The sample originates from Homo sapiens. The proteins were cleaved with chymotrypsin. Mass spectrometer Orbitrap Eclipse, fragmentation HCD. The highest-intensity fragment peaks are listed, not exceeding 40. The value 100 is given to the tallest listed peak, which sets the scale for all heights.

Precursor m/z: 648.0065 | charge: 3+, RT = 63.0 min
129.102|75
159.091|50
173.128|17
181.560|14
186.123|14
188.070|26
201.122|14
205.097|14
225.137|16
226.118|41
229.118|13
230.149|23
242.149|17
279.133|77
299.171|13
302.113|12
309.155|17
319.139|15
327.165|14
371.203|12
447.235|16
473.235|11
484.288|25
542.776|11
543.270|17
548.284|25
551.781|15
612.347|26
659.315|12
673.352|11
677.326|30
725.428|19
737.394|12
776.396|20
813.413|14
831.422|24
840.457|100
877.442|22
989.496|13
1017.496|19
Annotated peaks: 205.10 y1 +W | 319.14 y2 +N | 447.24 y3 +K | 548.28 y4 +T | 677.33 y5 +E | 776.40 y6 +V | 877.44 y7 +T | 551.78 y9 2+ +PQ | 186.12 b2 +GK | 371.20 b4 +GQ | 484.29 b5 +I | 612.35 b6 +Q | 725.43 b7 +L | 840.46 b8 +D | 302.11 y2-NH3 | 659.32 y5-H2O | 542.78 y9-H2O 2+ | 543.27 y9-NH3 2+ | 225.14 b3-H2O | 226.12 b3-NH3 | 173.13 int TV-CO | 201.12 int TV | 229.12 int LD | 230.15 int TK | 242.15 int QI | 299.17 int GQI | 309.16 int PQT-H2O | 327.17 int PQT | 473.24 int ETKN | 159.09 Imm-W
Call: GKGQIQLDPQTVETKNW - confident
PTMs: none
Theoretical neutral mass: 1940.9956 Da
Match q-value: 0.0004
Taxon: Homo sapiens
Precursor neutral mass: 1940.998 Da
Stretches of unproven order: G1-K2, G3-Q4, P9-Q10